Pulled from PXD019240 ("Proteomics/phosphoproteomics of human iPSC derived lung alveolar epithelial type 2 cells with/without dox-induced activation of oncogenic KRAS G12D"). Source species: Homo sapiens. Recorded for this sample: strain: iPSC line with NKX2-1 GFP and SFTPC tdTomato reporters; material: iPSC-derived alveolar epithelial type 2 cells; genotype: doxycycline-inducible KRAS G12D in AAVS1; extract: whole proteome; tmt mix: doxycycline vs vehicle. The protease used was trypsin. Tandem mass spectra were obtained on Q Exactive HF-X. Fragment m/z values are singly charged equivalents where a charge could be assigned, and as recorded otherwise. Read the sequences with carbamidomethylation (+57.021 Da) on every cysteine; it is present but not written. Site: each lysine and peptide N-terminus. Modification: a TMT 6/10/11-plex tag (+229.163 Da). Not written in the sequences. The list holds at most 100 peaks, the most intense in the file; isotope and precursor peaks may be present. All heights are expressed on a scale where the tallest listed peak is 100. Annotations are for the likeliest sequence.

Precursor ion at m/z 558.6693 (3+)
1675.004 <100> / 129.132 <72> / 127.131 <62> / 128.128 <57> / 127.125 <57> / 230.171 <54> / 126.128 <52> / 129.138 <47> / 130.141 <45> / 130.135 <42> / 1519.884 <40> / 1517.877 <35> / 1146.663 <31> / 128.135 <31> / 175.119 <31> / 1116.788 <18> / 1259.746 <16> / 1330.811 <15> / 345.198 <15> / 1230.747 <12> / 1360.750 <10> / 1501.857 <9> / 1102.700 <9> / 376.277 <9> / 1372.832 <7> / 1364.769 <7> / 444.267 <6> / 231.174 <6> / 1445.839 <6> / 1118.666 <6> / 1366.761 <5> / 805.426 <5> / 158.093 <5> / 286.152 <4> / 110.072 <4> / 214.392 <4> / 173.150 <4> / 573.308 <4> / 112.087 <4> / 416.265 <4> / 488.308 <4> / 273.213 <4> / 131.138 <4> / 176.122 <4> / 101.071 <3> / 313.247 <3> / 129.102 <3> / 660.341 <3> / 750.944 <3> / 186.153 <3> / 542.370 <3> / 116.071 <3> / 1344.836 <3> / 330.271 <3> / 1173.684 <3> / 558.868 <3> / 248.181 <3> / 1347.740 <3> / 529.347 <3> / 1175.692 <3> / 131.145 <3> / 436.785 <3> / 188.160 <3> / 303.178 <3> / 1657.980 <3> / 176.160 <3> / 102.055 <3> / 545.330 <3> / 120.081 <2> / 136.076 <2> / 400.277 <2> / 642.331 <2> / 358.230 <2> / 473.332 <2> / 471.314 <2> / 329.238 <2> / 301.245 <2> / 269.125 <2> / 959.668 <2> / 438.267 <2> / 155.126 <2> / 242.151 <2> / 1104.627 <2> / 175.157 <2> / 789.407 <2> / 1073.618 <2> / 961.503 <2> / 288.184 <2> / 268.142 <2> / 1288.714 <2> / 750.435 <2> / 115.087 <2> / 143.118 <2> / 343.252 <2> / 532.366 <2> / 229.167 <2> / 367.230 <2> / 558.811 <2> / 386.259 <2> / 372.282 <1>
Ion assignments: reporter = 129.132 | reporter = 127.131 | reporter = 128.128 | reporter = 127.125 | whole tag = 230.171 | reporter = 126.128 | reporter = 129.138 | reporter = 130.141 | reporter = 130.135 | reporter = 128.135 | y1 = 175.119 | b1 = 345.198 | y8 = 1230.747 | b2 = 444.267 | whole tag isotope = 231.174 | y1-NH3 = 158.093 | y2-NH3 = 286.152 | b3 = 573.308 | R-NH3 immonium = 112.087 | y3 = 416.265 | reporter = 131.138 | y1 isotope = 176.122 | Q immonium = 101.071 | b4 = 660.341 | y4 = 529.347 | reporter = 131.145 | y2 = 303.178 | E immonium = 102.055 | b4-H2O = 642.331
Hits:
1) DVESQKILQR | 0.99
Explained intensity: 58%
Source protein: Protein LSM12 (LSM12, Q3MHD2)
Protein positions: 172-181
Protein's organism: Homo sapiens
Order not fixed by the main ion series: Q5-K6